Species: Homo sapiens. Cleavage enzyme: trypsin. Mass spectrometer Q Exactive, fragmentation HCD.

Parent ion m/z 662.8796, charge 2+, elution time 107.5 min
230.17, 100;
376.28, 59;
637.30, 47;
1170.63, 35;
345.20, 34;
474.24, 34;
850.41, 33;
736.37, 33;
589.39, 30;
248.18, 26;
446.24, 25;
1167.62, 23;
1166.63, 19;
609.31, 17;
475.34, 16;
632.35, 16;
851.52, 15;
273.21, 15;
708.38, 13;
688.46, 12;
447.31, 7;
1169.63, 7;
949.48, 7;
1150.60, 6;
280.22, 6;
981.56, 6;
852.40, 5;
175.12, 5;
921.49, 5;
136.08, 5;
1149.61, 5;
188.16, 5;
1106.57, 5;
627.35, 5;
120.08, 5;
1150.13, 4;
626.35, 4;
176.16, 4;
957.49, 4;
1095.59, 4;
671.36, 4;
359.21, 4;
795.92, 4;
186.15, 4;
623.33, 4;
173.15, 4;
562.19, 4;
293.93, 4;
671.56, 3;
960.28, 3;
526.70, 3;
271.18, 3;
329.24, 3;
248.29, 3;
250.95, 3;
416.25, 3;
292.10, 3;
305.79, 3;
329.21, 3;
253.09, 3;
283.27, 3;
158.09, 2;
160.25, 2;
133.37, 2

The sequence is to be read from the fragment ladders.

Neutral precursor mass: 1323.745 Da, from m/z 662.8796 at charge 2+.

Reading the y ions from the C-terminus, with water plus a proton (19.018) as the start:
y1 376.28: +357.26 = K(+229.16)
y2 475.34: +99.06 = V
y3 589.39: +114.05 = N
y4 688.46: +99.07 = V
y5 851.52: +163.06 = Y
MH+ exceeds the last y ion by 473.23, corresponding to a mass that would fit D + E, or M(+15.99) + P, after taking off the terminal +229.16

b ladder from the N-terminus, baseline proton = 1.007:
b1 345.20: +344.19 = D with the terminal +229.16
b2 474.24: +129.04 = E
b3 637.30: +163.06 = Y
b4 736.37: +99.07 = V
b5 850.41: +114.04 = N
b6 949.48: +99.07 = V
From the final b ion to the full peptide (MH+, water subtracted): 357.26 = K(+229.16)

The spectrum matches (+229.16)-DEYVNVK(+229.16), whose calculated mass is 1323.744 Da.

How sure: 99%
Annotation:
136.08 immonium Y
230.17 tag ion
345.20 b1
376.28 y1
446.24 a2
474.24 b2
475.34 y2
589.39 y3
609.31 a3
637.30 b3
688.46 y4
708.38 a4
736.37 b4
850.41 b5
851.52 y5
921.49 a6
949.48 b6